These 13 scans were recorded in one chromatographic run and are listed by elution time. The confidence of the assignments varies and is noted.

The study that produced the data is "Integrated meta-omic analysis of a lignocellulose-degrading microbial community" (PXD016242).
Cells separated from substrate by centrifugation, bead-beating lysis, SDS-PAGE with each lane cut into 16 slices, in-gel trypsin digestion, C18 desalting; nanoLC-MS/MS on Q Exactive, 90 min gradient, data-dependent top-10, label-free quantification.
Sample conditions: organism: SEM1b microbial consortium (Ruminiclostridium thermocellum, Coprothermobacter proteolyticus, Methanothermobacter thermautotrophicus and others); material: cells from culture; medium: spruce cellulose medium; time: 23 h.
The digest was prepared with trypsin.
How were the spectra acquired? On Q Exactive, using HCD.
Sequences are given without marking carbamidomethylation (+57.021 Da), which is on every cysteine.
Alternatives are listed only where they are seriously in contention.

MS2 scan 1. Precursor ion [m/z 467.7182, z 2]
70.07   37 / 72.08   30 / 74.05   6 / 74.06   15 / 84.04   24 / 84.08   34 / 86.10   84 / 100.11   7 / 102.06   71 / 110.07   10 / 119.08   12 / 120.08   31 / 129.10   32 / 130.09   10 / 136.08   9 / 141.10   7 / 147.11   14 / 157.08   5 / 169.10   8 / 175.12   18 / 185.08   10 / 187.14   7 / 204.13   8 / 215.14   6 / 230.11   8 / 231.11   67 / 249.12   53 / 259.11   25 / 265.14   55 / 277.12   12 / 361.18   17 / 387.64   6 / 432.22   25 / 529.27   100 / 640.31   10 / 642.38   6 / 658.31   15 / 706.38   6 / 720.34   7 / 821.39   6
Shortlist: {"EFEPAGER": "firm"}
Labelled peaks: 70.07 -> immonium P, 84.04 -> immonium E-H2O, 102.06 -> a1, 120.08 -> immonium F, 141.10 -> internal PA-CO, 169.10 -> internal PA, 175.12 -> y1, 249.12 -> a2, 259.11 -> b2-H2O, 265.14 -> y5²⁺, 277.12 -> b2, 361.18 -> y3, 432.22 -> y4, 529.27 -> y5, 640.31 -> y6-H2O, 658.31 -> y6

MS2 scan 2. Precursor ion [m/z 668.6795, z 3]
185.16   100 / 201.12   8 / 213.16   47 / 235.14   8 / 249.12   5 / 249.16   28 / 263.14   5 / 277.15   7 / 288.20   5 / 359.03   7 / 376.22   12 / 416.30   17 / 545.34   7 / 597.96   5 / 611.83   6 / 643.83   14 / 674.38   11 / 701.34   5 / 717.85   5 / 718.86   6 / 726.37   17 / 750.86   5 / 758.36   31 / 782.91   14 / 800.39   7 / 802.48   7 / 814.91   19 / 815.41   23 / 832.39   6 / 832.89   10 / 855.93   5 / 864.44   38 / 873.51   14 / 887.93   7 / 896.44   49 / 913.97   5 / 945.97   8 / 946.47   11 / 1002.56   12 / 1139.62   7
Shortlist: {"IVYINDM[+15.9949]HEAKEEIRK": "firm"}
Labelled peaks: 185.16 -> a2, 213.16 -> b2, 235.14 -> internal VY-CO, 249.16 -> internal YI-CO, 263.14 -> internal VY, 277.15 -> internal YI, 376.22 -> b3, 416.30 -> y3, 545.34 -> y4, 597.96 -> y14³⁺, 611.83 -> y10-CH4SO²⁺, 643.83 -> y10²⁺, 674.38 -> y5, 701.34 -> y11²⁺, 726.37 -> y12-CH4SO²⁺, 758.36 -> y12²⁺, 782.91 -> y13-CH4SO²⁺, 802.48 -> y6, 814.91 -> y13²⁺, 815.41 -> y13²⁺ M+1, 864.44 -> y14-CH4SO²⁺, 873.51 -> y7, 887.93 -> y14-NH3²⁺, 896.44 -> y14²⁺, 913.97 -> y15-CH4SO²⁺, 945.97 -> y15²⁺, 946.47 -> y15²⁺ M+1, 1002.56 -> y8, 1139.62 -> y9

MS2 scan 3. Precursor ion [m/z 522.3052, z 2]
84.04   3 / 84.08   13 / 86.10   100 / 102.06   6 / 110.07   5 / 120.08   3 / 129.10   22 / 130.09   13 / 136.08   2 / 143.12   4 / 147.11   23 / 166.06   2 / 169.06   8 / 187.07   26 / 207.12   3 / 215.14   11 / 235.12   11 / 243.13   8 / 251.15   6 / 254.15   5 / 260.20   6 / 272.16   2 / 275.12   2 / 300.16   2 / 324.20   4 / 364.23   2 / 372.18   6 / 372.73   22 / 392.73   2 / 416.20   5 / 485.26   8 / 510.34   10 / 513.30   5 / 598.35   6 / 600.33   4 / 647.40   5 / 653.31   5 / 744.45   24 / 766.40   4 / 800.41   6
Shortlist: {"EGIPHHLLK": "firm"}
Labelled peaks: 84.04 -> immonium E-H2O, 84.08 -> immonium K-NH3, 86.10 -> immonium L/I, 102.06 -> a1, 110.07 -> immonium H, 129.10 -> y1-H2O, 130.09 -> y1-NH3, 147.11 -> y1, 169.06 -> b2-H2O, 187.07 -> b2, 207.12 -> internal PH-CO, 235.12 -> internal PH, 251.15 -> internal HL, 260.20 -> y2, 272.16 -> a3, 275.12 -> internal HH, 300.16 -> b3, 324.20 -> y5²⁺, 364.23 -> internal HLL, 372.18 -> internal PHH, 372.73 -> y6²⁺, 485.26 -> internal IPHH, 510.34 -> y4, 513.30 -> p-H2O²⁺, 598.35 -> internal PHHLL, 647.40 -> y5, 653.31 -> b6-H2O, 744.45 -> y6, 766.40 -> b7-H2O

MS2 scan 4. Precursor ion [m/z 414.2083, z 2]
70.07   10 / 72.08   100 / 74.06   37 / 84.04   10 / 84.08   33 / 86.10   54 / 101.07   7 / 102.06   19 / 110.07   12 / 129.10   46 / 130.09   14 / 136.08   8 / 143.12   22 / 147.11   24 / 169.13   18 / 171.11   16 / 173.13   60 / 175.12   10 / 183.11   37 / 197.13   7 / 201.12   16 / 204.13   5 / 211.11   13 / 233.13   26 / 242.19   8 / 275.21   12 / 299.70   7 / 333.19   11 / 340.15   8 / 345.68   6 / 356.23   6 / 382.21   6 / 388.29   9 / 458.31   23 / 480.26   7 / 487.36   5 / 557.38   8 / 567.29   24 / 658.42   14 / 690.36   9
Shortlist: {"M[+15.9949]LSFGTR": "firm"}
Labelled peaks: 74.06 -> immonium T, 86.10 -> immonium L/I, 175.12 -> y1, 197.13 -> b2-CH4SO, 233.13 -> a2, 333.19 -> y3, 382.21 -> p-CH4SO²⁺, 480.26 -> y4, 567.29 -> y5

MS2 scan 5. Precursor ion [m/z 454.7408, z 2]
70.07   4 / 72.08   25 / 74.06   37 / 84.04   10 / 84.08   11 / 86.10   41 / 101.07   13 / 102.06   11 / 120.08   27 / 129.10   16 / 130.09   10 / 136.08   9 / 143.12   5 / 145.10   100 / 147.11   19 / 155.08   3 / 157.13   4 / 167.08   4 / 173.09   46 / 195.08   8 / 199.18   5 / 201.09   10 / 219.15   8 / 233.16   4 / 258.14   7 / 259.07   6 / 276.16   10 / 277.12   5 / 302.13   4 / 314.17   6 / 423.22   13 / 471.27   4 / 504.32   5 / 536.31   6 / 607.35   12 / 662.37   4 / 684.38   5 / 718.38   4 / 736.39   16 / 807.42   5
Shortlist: {"TAEALFEK": "firm"}
Labelled peaks: 74.06 -> a1, 84.04 -> immonium E-H2O, 84.08 -> immonium K-NH3, 86.10 -> immonium L/I, 102.06 -> immonium E, 120.08 -> immonium F, 129.10 -> y1-H2O, 130.09 -> y1-NH3, 145.10 -> a2, 147.11 -> y1, 155.08 -> b2-H2O, 173.09 -> b2, 201.09 -> internal AE, 258.14 -> y2-H2O, 276.16 -> y2, 277.12 -> internal FE, 302.13 -> b3, 314.17 -> internal EAL, 423.22 -> y3, 536.31 -> y4, 607.35 -> y5, 718.38 -> y6-H2O, 736.39 -> y6, 807.42 -> y7

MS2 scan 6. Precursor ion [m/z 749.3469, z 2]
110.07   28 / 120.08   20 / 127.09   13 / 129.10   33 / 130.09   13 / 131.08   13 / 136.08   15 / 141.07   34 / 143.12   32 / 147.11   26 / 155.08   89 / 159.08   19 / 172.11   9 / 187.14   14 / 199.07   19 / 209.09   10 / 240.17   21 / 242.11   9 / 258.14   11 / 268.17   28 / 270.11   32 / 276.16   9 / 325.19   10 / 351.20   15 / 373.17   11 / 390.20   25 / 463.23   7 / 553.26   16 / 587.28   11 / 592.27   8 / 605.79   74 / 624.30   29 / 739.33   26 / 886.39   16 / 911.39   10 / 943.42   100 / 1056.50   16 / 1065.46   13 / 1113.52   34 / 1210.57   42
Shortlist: {"ASEPGIGFDAYNEK": "firm"}
Labelled peaks: 120.08 -> immonium F, 127.09 -> internal PG-CO, 129.10 -> y1-H2O, 130.09 -> y1-NH3, 131.08 -> a2, 136.08 -> immonium Y, 141.07 -> b2-H2O, 147.11 -> y1, 155.08 -> internal PG, 159.08 -> b2, 258.14 -> y2-H2O, 268.17 -> internal PGI, 270.11 -> b3-H2O, 276.16 -> y2, 325.19 -> internal PGIG, 373.17 -> y3-NH3, 390.20 -> y3, 553.26 -> y4, 587.28 -> internal PGIGFD, 605.79 -> y11²⁺, 624.30 -> y5, 739.33 -> y6, 886.39 -> y7, 943.42 -> y8, 1056.50 -> y9, 1113.52 -> y10, 1210.57 -> y11

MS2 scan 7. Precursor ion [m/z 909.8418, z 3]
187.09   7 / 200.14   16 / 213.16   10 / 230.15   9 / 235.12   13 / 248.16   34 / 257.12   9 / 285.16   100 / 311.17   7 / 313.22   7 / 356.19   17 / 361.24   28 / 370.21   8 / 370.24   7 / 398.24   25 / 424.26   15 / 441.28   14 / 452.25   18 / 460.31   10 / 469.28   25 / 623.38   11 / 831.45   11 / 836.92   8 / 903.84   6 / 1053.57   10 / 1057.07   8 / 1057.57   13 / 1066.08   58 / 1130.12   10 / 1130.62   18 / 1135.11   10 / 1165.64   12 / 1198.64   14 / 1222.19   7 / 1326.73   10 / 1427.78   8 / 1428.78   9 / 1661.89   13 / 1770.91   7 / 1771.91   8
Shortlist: {"GQVLAKPGTITPHTKFEAEVYVLTK": "firm"}
Labelled peaks: 200.14 -> internal AK, 213.16 -> internal VL, 230.15 -> y2-H2O, 235.12 -> internal PH, 248.16 -> y2, 285.16 -> b3, 313.22 -> internal LAK, 361.24 -> y3, 370.24 -> a4, 398.24 -> b4, 441.28 -> a5, 452.25 -> b5-NH3, 460.31 -> y4, 469.28 -> b5, 623.38 -> y5, 831.45 -> y14²⁺, 903.84 -> p-H2O³⁺, 1057.07 -> y19-H2O²⁺, 1057.57 -> y19-H2O²⁺ M+1, 1066.08 -> y19²⁺, 1130.12 -> y20²⁺, 1130.62 -> y20²⁺ M+1, 1165.64 -> y21²⁺, 1198.64 -> y10, 1222.19 -> y22²⁺, 1326.73 -> y11, 1427.78 -> y12, 1428.78 -> y12 M+1, 1661.89 -> y14

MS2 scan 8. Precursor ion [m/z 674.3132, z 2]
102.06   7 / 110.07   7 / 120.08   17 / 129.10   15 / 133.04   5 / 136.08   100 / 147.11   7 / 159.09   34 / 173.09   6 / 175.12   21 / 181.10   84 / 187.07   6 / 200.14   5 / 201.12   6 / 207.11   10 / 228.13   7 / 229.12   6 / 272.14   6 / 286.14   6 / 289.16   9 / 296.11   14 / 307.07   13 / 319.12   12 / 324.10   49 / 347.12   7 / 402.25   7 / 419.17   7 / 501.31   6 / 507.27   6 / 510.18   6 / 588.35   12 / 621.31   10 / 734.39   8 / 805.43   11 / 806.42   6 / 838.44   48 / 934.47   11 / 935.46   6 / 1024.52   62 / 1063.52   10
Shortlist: {"YCWYSSVINR": "firm"}
Labelled peaks: 133.04 -> immonium C(cam), 136.08 -> immonium Y, 159.09 -> immonium W, 175.12 -> y1, 200.14 -> internal IN-CO, 228.13 -> internal IN, 272.14 -> y2-NH3, 289.16 -> y2, 296.11 -> a2, 319.12 -> internal CW-CO, 324.10 -> b2, 347.12 -> internal CW, 402.25 -> y3, 501.31 -> y4, 510.18 -> b3, 588.35 -> y5, 838.44 -> y7, 1024.52 -> y8

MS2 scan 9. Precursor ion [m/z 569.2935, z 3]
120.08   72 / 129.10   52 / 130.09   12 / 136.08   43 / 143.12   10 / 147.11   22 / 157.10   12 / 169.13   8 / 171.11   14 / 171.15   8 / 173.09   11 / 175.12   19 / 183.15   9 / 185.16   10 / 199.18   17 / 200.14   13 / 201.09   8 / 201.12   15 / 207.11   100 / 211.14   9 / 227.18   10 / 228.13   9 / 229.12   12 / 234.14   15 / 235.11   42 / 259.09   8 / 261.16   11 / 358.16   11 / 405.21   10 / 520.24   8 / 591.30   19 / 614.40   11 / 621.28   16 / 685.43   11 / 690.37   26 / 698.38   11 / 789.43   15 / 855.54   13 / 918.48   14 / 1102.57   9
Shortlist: {"SFVGVNPSEVVEEVSK": "firm"}
Labelled peaks: 120.08 -> immonium F, 129.10 -> y1-H2O, 130.09 -> y1-NH3, 147.11 -> y1, 157.10 -> internal VG, 201.12 -> internal EV-CO, 207.11 -> a2, 229.12 -> internal EV, 234.14 -> y2, 235.11 -> b2, 259.09 -> internal EE, 358.16 -> internal VEE, 591.30 -> y5, 690.37 -> y6, 789.43 -> y7, 918.48 -> y8, 1102.57 -> y10

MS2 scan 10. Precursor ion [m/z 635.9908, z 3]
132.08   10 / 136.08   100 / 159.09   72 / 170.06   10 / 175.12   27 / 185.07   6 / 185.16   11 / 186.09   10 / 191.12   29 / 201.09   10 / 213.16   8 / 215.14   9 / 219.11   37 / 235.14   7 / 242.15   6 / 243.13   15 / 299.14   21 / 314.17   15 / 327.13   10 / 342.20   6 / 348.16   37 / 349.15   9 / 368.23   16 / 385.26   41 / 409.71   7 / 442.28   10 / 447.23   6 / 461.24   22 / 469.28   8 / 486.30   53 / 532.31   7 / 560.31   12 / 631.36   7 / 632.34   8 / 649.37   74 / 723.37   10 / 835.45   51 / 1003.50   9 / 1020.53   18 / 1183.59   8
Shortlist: {"FAELVYYGQWYTPLR": "firm"}
Labelled peaks: 136.08 -> immonium Y, 159.09 -> immonium W, 175.12 -> y1, 185.16 -> internal LV-CO, 186.09 -> internal GQ, 191.12 -> a2, 201.09 -> internal AE, 213.16 -> internal LV, 215.14 -> internal EL-CO, 219.11 -> b2, 235.14 -> y4-NH3²⁺, 243.13 -> internal EL, 299.14 -> internal YY-CO, 314.17 -> internal AEL, 327.13 -> internal YY, 342.20 -> internal ELV, 348.16 -> b3, 349.15 -> internal YGQ, 368.23 -> y3-NH3, 385.26 -> y3, 409.71 -> y6-NH3²⁺, 461.24 -> b4, 469.28 -> y4-NH3, 486.30 -> y4, 532.31 -> a5, 560.31 -> b5, 631.36 -> y5-H2O, 632.34 -> y5-NH3, 649.37 -> y5, 723.37 -> b6, 835.45 -> y6, 1003.50 -> y8-NH3, 1020.53 -> y8, 1183.59 -> y9

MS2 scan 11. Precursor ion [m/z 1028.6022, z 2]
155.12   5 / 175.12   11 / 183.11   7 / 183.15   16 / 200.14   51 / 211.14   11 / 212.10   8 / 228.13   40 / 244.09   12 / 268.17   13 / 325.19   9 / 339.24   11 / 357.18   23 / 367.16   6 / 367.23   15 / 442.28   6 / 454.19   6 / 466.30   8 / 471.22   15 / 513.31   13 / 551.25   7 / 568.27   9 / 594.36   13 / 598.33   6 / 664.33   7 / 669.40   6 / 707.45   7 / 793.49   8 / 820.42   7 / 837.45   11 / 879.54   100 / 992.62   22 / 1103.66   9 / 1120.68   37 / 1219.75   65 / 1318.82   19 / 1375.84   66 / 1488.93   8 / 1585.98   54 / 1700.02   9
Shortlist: {"NIENPIGVVQIPLGVAGPLR": "firm"}
Labelled peaks: 175.12 -> y1, 183.15 -> internal PI-CO, 200.14 -> a2, 211.14 -> internal PI, 212.10 -> internal NP, 228.13 -> b2, 244.09 -> internal EN, 268.17 -> internal PIG, 325.19 -> internal NPI, 357.18 -> b3, 367.23 -> internal PIGV, 442.28 -> y4, 454.19 -> b4-NH3, 466.30 -> internal PIGVV, 471.22 -> b4, 513.31 -> y5, 551.25 -> b5-NH3, 568.27 -> b5, 594.36 -> internal PIGVVQ, 664.33 -> b6-NH3, 669.40 -> y7, 793.49 -> y16²⁺, 820.42 -> b8-NH3, 837.45 -> b8, 879.54 -> y9, 992.62 -> y10, 1103.66 -> y11-NH3, 1120.68 -> y11, 1219.75 -> y12, 1318.82 -> y13, 1375.84 -> y14, 1488.93 -> y15, 1585.98 -> y16, 1700.02 -> y17

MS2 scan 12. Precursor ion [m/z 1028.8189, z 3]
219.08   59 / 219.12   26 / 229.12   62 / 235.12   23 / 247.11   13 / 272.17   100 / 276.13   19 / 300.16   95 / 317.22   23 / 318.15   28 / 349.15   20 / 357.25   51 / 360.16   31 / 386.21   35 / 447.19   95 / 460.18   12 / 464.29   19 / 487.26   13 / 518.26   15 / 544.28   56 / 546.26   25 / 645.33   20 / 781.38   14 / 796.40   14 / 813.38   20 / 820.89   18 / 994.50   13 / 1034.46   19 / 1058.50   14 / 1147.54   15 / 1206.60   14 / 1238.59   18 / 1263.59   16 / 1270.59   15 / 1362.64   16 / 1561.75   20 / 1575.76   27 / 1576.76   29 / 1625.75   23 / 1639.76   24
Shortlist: {"DIAM[+15.9949]VFQNYALYPHM[+15.9949]TVYDNMAFGLK": "fair", "DIAM[+15.9949]VFQNYALYPHMTVYDNM[+15.9949]AFGLK": "speculative"}
Labelled peaks for the first candidate: 229.12 -> b2, 276.13 -> internal AFG, 300.16 -> b3, 317.22 -> y3, 318.15 -> internal AM[+15.9949]V, 349.15 -> internal NYA, 447.19 -> b4, 464.29 -> y4, 518.26 -> a5, 546.26 -> b5, 1058.50 -> y9, 1575.76 -> y14-CH4SO, 1576.76 -> y14-CH4SO M+1, 1639.76 -> y14

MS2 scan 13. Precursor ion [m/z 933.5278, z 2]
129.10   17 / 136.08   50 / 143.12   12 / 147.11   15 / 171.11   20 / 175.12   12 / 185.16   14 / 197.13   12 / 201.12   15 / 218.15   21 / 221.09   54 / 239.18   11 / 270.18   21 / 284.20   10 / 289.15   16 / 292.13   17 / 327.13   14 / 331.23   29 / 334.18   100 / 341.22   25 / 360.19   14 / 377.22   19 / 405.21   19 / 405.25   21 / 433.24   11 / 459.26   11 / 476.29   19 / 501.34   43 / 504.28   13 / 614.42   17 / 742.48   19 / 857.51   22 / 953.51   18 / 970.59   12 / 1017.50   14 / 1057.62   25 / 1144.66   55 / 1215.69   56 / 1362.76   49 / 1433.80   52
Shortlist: {"YGLVAFASSLDQIGILAK": "firm"}
Labelled peaks: 129.10 -> y1-H2O, 136.08 -> immonium Y, 143.12 -> internal GL-CO, 147.11 -> y1, 171.11 -> internal GL, 201.12 -> y2-NH3, 218.15 -> y2, 221.09 -> b2, 270.18 -> internal GLV, 284.20 -> internal LVA, 331.23 -> y3, 334.18 -> b3, 341.22 -> internal GLVA, 405.25 -> a4, 433.24 -> b4, 476.29 -> a5, 501.34 -> y5, 504.28 -> b5, 614.42 -> y6, 742.48 -> y7, 857.51 -> y8, 970.59 -> y9, 1057.62 -> y10, 1144.66 -> y11, 1215.69 -> y12, 1362.76 -> y13, 1433.80 -> y14